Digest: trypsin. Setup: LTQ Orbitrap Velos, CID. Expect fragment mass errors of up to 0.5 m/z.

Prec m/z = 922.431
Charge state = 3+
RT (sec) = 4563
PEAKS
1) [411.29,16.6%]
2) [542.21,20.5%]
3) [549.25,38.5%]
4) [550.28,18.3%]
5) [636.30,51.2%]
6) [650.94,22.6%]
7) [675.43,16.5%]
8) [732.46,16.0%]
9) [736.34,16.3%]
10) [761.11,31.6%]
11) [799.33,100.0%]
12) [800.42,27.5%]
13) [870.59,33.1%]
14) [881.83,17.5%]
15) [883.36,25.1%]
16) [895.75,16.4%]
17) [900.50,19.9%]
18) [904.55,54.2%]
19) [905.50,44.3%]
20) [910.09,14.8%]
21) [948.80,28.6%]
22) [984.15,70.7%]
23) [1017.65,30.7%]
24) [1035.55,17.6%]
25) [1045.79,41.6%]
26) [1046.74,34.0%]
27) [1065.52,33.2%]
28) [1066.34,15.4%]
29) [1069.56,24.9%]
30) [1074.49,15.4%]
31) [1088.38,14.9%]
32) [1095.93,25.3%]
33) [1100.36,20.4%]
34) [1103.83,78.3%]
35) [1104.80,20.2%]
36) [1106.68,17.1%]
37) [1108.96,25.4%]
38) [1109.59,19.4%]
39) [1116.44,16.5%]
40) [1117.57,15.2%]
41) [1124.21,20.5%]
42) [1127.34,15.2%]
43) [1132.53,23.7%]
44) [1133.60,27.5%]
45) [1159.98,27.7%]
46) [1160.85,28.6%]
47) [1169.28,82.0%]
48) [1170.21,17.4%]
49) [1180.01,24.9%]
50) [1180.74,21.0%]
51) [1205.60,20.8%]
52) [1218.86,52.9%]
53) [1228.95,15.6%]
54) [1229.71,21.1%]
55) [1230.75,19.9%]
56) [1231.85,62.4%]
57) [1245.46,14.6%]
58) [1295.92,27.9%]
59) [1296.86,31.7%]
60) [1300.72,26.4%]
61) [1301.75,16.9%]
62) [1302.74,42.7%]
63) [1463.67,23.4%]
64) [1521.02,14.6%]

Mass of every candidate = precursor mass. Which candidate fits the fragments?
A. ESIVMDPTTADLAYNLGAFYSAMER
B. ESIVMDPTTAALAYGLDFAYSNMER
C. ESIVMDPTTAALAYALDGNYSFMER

B: ESIVMDPTTAALAYGLDFAYSNMER. How many b and y ions does each candidate match? 6 for A, 18 for B and 11 for C.

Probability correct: 99%
Fragment assignments: {"411.29": "b4-H2O+", "549.25": "y4+", "550.28": "y4+ 13C", "636.30": "y5+", "650.94": "b13++", "675.43": "b6+", "732.46": "b14++", "761.11": "b15++", "799.33": "y6+", "800.42": "y6+ 13C", "870.59": "y7+", "948.80": "b18++", "984.15": "b19++", "1017.65": "y8+", "1045.79": "b10+ or y19++", "1065.52": "b20++", "1100.36": "b21-H2O++", "1103.83": "y20++", "1116.44": "b11+", "1132.53": "y9+", "1169.28": "y21++", "1218.86": "y22++", "1229.71": "b12+", "1230.75": "b12+ 13C", "1231.85": "b23++", "1245.46": "y10+", "1300.72": "b13+", "1301.75": "b13+ 13C", "1302.74": "y11+", "1463.67": "b14+", "1521.02": "b15+"}